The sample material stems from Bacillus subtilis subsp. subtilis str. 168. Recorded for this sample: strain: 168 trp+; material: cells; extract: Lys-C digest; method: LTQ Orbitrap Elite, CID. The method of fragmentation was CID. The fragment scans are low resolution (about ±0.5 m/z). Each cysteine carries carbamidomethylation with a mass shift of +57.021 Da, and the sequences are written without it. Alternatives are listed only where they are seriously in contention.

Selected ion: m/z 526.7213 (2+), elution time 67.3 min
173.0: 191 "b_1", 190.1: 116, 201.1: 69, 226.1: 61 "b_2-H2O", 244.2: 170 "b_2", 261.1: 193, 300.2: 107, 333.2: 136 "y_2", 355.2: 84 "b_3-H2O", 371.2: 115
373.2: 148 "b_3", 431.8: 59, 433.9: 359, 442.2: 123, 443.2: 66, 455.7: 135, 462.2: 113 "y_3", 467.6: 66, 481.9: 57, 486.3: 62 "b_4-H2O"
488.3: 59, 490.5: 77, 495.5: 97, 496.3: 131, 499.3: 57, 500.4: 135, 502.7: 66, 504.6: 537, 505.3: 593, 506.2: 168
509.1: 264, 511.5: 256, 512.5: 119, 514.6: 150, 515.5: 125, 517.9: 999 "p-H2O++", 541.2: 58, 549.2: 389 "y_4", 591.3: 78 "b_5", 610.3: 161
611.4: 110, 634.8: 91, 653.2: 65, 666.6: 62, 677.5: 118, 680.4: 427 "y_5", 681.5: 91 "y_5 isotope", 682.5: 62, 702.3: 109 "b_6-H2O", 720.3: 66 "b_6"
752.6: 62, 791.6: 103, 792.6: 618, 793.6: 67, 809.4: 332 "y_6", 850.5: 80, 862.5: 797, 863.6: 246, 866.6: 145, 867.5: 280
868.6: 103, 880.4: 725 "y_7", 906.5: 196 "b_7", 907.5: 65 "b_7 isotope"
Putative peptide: [Carbamyl]-EAEMSEWK
Confidence: very likely
Alternative assignments: n/a
Modified residues: carbamylation on the N-terminus
Molecular formula: C44H65N11O17S
Theoretical neutral mass: 1051.4281 Da
Precursor error: -0.0 ppm
Matched intensity: 37%
Residues the ladder does not order: none